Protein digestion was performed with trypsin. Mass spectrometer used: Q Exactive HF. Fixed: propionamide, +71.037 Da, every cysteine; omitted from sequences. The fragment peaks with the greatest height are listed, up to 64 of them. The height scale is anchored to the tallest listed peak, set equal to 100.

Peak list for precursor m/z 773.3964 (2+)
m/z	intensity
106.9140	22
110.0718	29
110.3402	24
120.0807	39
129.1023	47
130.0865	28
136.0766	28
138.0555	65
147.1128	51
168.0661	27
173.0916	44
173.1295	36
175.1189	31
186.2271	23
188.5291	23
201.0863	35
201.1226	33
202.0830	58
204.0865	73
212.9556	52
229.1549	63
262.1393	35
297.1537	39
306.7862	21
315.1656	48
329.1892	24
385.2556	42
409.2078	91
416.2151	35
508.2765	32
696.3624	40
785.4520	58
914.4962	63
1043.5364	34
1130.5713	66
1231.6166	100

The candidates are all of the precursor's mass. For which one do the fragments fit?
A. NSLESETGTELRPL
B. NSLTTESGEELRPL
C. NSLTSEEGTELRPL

Choose C, NSLTSEEGTELRPL.

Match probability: 90%
Peak labels: b2 (202.0830), y2 (229.1549), b3-H2O (297.1537), b3 (315.1656), y3 (385.2556), b4 (416.2151), y7 (785.4520), y8 (914.4962), y9 (1043.5364), y10 (1130.5713), y11 (1231.6166)